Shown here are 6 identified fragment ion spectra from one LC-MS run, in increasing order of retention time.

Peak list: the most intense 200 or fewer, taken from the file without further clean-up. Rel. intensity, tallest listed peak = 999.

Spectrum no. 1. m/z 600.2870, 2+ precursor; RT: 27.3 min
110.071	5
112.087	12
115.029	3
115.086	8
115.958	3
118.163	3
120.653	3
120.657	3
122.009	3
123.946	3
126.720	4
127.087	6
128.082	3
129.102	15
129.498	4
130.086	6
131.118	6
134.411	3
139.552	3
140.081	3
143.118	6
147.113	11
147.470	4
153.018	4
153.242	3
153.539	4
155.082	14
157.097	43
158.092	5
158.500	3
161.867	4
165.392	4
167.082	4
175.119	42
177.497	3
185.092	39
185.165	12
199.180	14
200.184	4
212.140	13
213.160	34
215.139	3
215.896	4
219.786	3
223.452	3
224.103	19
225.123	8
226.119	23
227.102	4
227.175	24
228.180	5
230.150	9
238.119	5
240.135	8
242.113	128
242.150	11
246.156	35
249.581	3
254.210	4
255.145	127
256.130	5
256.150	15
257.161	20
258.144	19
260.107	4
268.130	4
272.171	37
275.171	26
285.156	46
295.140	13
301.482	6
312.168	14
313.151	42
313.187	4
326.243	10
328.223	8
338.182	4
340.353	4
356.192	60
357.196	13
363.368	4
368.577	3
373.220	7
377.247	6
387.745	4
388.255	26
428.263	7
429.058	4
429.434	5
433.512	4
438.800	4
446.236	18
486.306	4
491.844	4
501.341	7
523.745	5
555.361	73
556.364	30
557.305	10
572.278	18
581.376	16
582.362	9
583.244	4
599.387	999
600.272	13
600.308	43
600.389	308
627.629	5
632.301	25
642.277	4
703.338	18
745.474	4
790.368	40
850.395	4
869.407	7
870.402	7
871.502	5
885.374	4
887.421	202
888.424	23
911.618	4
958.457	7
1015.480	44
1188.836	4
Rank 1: SPGAPSAGEAEAR (prob. 99%)
PTMs: none | Elemental formula: C48H78N16O20 | Matched intensity: 27% | Protein match: NHS-like protein 1 (NHSL1, Q5SYE7) | Location: 1167-1179 | Organism: Homo sapiens | Order not fixed by the main ion series: S1-P2, G8-E9, A10-E11
Peak annotations: 112.087 (R-17 immonium), 127.087 (internal-PG-28), 155.082 (internal-PG), 157.097 (a2), 158.092 (y1-17), 167.082 (b2-18), 175.119 (y1), 185.092 (b2), 224.103 (b3-18), 226.119 (internal-PGA), 238.119 (internal-APS-18), 242.113 (b3), 246.156 (y2), 256.130 (internal-APS), 285.156 (a4), 295.140 (b4-18), 313.151 (b4), 446.236 (y4), 632.301 (y6), 703.338 (y7), 790.368 (y8), 869.407 (y9-18), 887.421 (y9), 888.424 (y9 M+1), 958.457 (y10), 1015.480 (y11)

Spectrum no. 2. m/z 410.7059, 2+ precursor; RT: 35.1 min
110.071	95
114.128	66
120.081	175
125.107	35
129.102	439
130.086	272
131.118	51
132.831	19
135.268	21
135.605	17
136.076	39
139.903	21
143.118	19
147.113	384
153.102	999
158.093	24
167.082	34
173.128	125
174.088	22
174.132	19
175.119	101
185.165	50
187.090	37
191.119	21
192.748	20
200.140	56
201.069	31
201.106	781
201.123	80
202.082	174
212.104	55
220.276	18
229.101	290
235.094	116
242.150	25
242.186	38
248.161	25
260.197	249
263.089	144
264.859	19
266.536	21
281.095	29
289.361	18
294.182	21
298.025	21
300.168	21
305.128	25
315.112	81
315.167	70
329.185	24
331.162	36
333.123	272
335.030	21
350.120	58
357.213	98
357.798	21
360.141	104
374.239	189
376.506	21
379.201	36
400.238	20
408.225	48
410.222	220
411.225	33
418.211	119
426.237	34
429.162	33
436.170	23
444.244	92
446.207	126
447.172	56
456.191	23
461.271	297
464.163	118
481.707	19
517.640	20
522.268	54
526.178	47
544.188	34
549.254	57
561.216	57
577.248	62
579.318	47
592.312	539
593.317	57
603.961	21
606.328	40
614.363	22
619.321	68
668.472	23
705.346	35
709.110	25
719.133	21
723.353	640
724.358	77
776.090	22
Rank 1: PMMSNLK (prob. 99%)
PTMs: none | Elemental formula: C34H61N9O10S2 | Matched intensity: 62% | Protein match: Protein mono-ADP-ribosyltransferase PARP9 (PARP9, Q8IXQ6) | Location: 267-273 | Organism: Homo sapiens | Order not fixed by the main ion series: none
Peak annotations: 129.102 (y1-18), 130.086 (y1-17), 147.113 (y1), 174.088 (internal-SN-28), 201.106 (a2), 202.082 (internal-SN), 229.101 (b2), 235.094 (internal-MM-28), 242.186 (y2-18), 260.197 (y2), 263.089 (internal-MM), 315.112 (internal-MSN-18), 315.167 (internal-SNL), 333.123 (internal-MSN), 350.120 (internal-MMS), 357.213 (y3-17), 360.141 (b3), 374.239 (y3), 429.162 (b4-18), 444.244 (y4-17), 446.207 (internal-MSNL), 447.172 (b4), 461.271 (y4), 464.163 (internal-MMSN), 544.188 (b5-17), 561.216 (b5), 592.312 (y5), 593.317 (y5 M+1), 705.346 (y6-18), 723.353 (y6), 724.358 (y6 M+1)

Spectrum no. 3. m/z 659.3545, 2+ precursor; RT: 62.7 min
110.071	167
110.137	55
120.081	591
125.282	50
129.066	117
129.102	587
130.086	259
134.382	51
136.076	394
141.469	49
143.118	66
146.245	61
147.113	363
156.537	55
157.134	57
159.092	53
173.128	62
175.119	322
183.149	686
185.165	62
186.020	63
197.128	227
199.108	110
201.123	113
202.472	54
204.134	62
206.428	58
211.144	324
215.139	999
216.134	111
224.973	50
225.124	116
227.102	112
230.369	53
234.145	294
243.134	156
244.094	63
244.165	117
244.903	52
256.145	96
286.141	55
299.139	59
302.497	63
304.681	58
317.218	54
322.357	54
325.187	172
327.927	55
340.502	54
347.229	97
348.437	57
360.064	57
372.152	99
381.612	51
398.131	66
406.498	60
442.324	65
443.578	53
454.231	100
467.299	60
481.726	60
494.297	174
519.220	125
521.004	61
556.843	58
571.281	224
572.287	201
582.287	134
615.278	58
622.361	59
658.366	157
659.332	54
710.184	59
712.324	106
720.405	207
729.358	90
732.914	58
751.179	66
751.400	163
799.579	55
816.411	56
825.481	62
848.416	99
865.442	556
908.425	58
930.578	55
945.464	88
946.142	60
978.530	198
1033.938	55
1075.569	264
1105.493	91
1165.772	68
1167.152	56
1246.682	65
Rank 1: Q[Deamidated]IPLNEQFLSK (prob. 99%)
PTMs: deamidation on Q1 | Elemental formula: C60H96N14O19 | Matched intensity: 46% | Protein match: Aldehyde oxidase (AOX1, Q06278) | Location: 389-399 | Organism: Homo sapiens | Order not fixed by the main ion series: Q1-I2
Peak annotations: 120.081 (F immonium), 129.102 (y1-18), 130.086 (y1-17), 147.113 (y1), 215.139 (a2), 216.134 (y2-18), 225.124 (b2-18), 234.145 (y2), 243.134 (b2), 325.187 (internal-PLN), 347.229 (y3), 372.152 (internal-NEQ), 454.231 (internal-PLNE), 494.297 (y4), 519.220 (internal-NEQF), 582.287 (internal-PLNEQ), 622.361 (y5), 729.358 (internal-PLNEQF), 751.400 (y6), 848.416 (y7-17), 865.442 (y7), 978.530 (y8), 1075.569 (y9)

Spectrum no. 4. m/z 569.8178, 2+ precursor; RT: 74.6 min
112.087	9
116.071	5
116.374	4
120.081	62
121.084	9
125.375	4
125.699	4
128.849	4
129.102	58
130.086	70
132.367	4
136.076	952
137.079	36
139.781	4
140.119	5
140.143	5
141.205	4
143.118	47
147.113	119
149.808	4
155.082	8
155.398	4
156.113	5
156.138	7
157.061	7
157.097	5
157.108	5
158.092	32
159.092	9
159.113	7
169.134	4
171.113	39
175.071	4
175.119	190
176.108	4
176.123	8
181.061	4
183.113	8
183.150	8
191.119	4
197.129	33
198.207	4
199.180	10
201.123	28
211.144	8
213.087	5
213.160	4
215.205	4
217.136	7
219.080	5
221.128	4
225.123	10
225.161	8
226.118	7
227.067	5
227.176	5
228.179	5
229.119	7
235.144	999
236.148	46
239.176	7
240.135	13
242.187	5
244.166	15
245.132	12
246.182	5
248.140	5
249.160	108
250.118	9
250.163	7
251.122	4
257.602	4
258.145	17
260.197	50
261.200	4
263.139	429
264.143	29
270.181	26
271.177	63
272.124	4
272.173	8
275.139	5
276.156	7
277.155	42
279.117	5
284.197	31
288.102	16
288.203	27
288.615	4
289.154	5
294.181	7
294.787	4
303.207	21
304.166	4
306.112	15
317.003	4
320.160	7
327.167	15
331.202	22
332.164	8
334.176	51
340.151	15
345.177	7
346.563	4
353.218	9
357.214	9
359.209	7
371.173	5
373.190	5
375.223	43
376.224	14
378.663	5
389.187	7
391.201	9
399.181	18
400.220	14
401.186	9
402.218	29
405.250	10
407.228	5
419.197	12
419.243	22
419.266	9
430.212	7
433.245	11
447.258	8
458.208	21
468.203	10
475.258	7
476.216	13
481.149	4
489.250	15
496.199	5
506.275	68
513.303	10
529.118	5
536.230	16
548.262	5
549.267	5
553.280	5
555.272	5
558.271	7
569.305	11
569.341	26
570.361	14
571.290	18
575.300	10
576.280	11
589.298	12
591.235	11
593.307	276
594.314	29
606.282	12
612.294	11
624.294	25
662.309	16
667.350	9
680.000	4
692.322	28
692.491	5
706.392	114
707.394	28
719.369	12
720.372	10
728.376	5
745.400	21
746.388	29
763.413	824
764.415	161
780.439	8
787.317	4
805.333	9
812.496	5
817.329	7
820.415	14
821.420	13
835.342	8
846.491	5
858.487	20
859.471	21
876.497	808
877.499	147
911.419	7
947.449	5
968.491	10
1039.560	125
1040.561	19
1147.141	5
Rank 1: VYLGLSSMLR (prob. 99%)
PTMs: none | Elemental formula: C51H87N13O14S | Matched intensity: 81% | Protein match: Solute carrier organic anion transporter family member 1B1 (SLCO1B1, Q9Y6L6) | Location: 624-633 | Organism: Homo sapiens | Order not fixed by the main ion series: none
Peak annotations: 112.087 (R-17 immonium), 136.076 (Y immonium), 137.079 (Y immonium M+1), 143.118 (internal-LG-28), 157.061 (internal-SS-18), 157.108 (y1-18), 158.092 (y1-17), 171.113 (internal-LG), 175.071 (internal-SS), 175.119 (y1), 176.123 (y1 M+1), 183.113 (internal-LS-18), 201.123 (internal-LS), 219.080 (internal-SM), 235.144 (a2), 236.148 (a2 M+1), 240.135 (internal-GLS-18), 245.132 (b2-18), 249.160 (internal-YL-28), 250.163 (internal-YL-28 M+1), 258.145 (internal-GLS), 263.139 (b2), 264.143 (b2 M+1), 271.177 (y2-17), 277.155 (internal-YL), 284.197 (internal-LGL), 288.102 (internal-SSM-18), 288.203 (y2), 306.112 (internal-SSM), 332.164 (internal-SML), 334.176 (internal-YLG), 345.177 (internal-GLSS), 402.218 (y3-17), 405.250 (a4), 419.197 (internal-LSSM), 419.243 (y3), 433.245 (b4), 447.258 (internal-YLGL), 489.250 (y4-17), 506.275 (y4), 575.300 (y5-18), 576.280 (y5-17), 593.307 (y5), 594.314 (y5 M+1), 706.392 (y6), 707.394 (y6 M+1), 745.400 (y7-18), 746.388 (y7-17), 763.413 (y7), 764.415 (y7 M+1), 858.487 (y8-18), 859.471 (y8-17), 876.497 (y8), 877.499 (y8 M+1), 1039.560 (y9), 1040.561 (y9 M+1)

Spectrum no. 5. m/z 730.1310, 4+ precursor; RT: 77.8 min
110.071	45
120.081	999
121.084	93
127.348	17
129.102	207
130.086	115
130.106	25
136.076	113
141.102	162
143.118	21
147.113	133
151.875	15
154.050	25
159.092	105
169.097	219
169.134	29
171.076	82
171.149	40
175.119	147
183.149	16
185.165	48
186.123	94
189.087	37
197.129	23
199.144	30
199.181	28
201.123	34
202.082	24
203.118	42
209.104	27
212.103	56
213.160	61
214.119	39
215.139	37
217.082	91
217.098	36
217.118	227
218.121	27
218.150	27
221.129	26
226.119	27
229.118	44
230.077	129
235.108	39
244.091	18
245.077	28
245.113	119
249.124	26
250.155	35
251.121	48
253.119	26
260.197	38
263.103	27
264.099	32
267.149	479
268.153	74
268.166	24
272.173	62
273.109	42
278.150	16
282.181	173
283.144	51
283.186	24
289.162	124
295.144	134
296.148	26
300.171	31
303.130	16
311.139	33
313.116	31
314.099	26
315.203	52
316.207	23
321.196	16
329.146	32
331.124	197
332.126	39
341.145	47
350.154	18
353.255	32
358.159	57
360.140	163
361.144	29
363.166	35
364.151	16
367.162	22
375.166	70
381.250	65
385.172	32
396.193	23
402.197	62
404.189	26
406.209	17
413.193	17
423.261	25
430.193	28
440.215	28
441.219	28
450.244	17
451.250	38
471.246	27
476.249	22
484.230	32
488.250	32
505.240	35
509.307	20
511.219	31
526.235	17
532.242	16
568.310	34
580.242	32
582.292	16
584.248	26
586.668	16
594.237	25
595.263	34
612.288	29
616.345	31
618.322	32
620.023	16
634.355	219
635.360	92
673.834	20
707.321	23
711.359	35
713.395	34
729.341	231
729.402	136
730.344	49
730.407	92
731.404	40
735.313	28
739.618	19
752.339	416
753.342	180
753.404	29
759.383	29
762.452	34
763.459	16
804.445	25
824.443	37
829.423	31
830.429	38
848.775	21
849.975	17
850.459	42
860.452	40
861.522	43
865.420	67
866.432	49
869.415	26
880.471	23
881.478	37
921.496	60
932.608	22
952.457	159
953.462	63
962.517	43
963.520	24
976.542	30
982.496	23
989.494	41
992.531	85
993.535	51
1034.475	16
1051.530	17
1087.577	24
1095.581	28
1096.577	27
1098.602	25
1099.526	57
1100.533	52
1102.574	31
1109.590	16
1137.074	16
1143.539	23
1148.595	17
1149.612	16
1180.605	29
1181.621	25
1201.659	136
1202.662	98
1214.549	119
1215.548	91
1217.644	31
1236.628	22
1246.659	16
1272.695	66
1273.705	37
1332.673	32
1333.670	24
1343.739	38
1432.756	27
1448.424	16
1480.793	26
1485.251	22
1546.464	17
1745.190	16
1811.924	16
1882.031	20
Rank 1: FFTDNVPALVQGFHAAPQDVKPNYLK selected as M+1 (prob. 90%)
PTMs: none | Elemental formula: C137H202N34O37 | Matched intensity: 37% | Protein match: MMS19 nucleotide excision repair protein homolog (MMS19, Q96T76) | Location: 868-893 | Organism: Homo sapiens | Order not fixed by the main ion series: N5-F13, P17-Q18, P22-N23
Peak annotations: 110.071 (H immonium), 120.081 (F immonium), 121.084 (F immonium M+1), 129.102 (y1-18), 130.086 (y1-17), 130.106 (y1-18 M+1), 136.076 (Y immonium), 147.113 (y1), 260.197 (y2), 267.149 (a2), 268.153 (a2 M+1), 268.166 (internal-VPA), 282.181 (internal-PAL), 283.186 (internal-PAL M+1), 295.144 (b2), 296.148 (b2 M+1), 313.116 (internal-TDN-18), 329.146 (internal-DNV), 331.124 (internal-TDN), 332.126 (internal-TDN M+1), 341.145 (internal-PQD), 364.151 (internal-FTD), 375.166 (internal-PNY), 381.250 (internal-VPAL), 396.193 (b3), 413.193 (internal-GFHA), 423.261 (y3), 430.193 (internal-TDNV), 440.215 (internal-PQDV), 488.250 (internal-PNYL), 509.307 (internal-PALVQ), 511.219 (b4), 568.310 (internal-PQDVK), 634.355 (y5), 635.360 (y5 M+1), 762.452 (y6), 763.459 (y6 M+1), 861.522 (y7), 976.542 (y8), 1087.577 (y9-17), 1201.659 (y10), 1202.662 (y10 M+1), 1272.695 (y11), 1273.705 (y11 M+1), 1343.739 (y12), 1480.793 (y13)

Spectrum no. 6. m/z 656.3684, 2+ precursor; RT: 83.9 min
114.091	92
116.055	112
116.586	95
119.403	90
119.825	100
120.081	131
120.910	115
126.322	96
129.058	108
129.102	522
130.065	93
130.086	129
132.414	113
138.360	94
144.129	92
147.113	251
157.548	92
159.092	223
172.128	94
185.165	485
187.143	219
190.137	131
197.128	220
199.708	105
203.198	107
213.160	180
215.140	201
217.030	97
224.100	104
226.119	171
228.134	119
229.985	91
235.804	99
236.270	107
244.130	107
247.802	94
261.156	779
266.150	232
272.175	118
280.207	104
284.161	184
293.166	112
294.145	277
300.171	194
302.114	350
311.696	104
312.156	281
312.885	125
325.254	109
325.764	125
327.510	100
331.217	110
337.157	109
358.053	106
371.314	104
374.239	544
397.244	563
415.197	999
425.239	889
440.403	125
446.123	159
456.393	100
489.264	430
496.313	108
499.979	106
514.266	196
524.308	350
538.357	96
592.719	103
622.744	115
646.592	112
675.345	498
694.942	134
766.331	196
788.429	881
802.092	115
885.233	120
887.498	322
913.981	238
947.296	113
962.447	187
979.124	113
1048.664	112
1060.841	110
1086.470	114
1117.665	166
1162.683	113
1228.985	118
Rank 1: [Gln->pyro-Glu]-QSILVLWDINK (prob. 99%)
PTMs: cyclisation to pyroglutamate on the N-terminus | Elemental formula: C62H98N14O17 | Matched intensity: 49% | Protein match: 17-beta-hydroxysteroid dehydrogenase 13 (HSD17B13, Q7Z5P4) | Location: 60-70 | Organism: Homo sapiens | Order not fixed by the main ion series: Q1-I3
Peak annotations: 129.102 (y1-18), 130.086 (y1-17), 147.113 (y1), 159.092 (W immonium), 244.130 (y2-17), 261.156 (y2), 284.161 (a3), 294.145 (b3-18), 312.156 (b3), 374.239 (y3), 397.244 (a4), 415.197 (internal-LWD), 425.239 (b4), 489.264 (y4), 496.313 (a5), 514.266 (internal-VLWD), 524.308 (b5), 675.345 (y5), 788.429 (y6), 887.498 (y7)

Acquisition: In terms of species, the sample is from Homo sapiens. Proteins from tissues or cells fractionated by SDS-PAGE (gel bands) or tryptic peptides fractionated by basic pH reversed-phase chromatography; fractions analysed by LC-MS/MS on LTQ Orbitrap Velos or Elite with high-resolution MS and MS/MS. Proteolytic enzyme: trypsin. The experiment used HCD for fragmentation.